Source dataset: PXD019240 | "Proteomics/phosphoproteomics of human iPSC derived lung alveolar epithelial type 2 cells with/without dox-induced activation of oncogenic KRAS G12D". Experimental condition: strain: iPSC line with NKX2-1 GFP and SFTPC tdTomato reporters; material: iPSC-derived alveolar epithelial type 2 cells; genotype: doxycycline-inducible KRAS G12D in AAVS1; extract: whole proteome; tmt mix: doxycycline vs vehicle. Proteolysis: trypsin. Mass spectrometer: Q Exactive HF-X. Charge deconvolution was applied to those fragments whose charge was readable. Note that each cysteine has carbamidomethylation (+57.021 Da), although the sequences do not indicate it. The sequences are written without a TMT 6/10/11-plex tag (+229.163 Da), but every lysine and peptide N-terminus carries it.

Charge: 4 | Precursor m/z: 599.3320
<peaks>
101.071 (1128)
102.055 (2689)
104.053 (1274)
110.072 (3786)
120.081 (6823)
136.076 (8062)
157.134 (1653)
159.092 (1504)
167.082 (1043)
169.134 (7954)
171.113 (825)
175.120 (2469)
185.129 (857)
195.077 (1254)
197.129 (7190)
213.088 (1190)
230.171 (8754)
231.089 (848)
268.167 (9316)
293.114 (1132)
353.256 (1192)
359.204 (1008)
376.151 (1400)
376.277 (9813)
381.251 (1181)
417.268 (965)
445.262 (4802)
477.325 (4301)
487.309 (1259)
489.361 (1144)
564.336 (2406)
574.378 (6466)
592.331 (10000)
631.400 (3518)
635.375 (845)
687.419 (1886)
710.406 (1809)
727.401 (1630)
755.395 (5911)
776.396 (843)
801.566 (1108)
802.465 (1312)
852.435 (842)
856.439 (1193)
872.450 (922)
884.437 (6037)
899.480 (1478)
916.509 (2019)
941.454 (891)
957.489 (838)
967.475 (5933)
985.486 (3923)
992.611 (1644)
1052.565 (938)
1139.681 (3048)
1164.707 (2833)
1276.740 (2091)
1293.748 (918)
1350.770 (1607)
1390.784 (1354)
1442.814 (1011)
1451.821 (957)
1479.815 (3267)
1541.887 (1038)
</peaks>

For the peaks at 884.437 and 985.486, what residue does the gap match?
That is a gap of 101.049, so it matches threonine (T) (residue mass 101.048).

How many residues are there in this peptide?
18 residues long.

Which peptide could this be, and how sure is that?
NTFYETLPVAINGNGPTK 99%

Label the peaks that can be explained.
[(376.277, "y1"), (477.325, "y2"), (574.378, "y3"), (631.400, "y4"), (802.465, "y6"), (916.509, "y7"), (445.262, "b2"), (592.331, "b3"), (755.395, "b4"), (884.437, "b5"), (985.486, "b6"), (899.480, "y7-NH3"), (967.475, "b6-H2O"), (417.268, "a2"), (564.336, "a3"), (727.401, "a4"), (856.439, "a5"), (957.489, "a6"), (157.134, "internal-AI-CO"), (169.134, "internal-PV-CO"), (171.113, "internal-VA"), (185.129, "internal-AI"), (197.129, "internal-PV"), (268.167, "internal-PVA"), (293.114, "internal-YE"), (381.251, "internal-LPVA"), (102.055, "immonium E"), (120.081, "immonium F"), (136.076, "immonium Y"), (230.171, "cleaved tag")]